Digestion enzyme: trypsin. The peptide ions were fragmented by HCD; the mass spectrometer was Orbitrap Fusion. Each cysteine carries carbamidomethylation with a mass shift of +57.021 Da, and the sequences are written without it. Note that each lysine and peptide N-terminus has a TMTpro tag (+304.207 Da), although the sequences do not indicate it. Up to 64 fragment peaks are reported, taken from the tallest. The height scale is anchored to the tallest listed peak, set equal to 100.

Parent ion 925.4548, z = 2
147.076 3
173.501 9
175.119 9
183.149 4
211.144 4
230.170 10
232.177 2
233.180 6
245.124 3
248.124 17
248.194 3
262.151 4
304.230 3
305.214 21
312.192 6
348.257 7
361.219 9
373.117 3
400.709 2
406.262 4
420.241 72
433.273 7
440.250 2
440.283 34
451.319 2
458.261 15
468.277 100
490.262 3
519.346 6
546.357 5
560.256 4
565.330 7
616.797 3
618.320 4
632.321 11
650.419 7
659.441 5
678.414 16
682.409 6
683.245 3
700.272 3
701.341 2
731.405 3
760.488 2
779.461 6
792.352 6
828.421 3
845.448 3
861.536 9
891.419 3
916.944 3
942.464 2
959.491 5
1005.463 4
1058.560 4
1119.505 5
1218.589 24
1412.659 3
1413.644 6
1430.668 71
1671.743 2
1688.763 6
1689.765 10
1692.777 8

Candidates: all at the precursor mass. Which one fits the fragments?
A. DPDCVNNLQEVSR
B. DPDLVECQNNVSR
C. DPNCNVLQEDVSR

Answer: A
b and y ion matches: 17 for A, 7 for B and 5 for C.

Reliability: 0.99
Labelled peaks: 420.241 b1, 1430.668 y12, 1218.589 y10, 305.214 tag ion, 632.321 b3, 175.119 y1, 361.219 y3, 1413.644 y12-NH3, 792.352 b4, 959.491 y8, 1119.505 b7, 262.151 y2, 1058.560 y9, 618.320 y5, 1005.463 b6, 1412.659 y12-H2O, 490.262 y4, 891.419 b5, 916.944 prec-NH3(2+), 373.117 int(PDC), 845.448 y7, 731.405 y6, 245.124 y2-NH3, 828.421 y7-NH3, 700.272 int(PDCVNN), 942.464 y8-NH3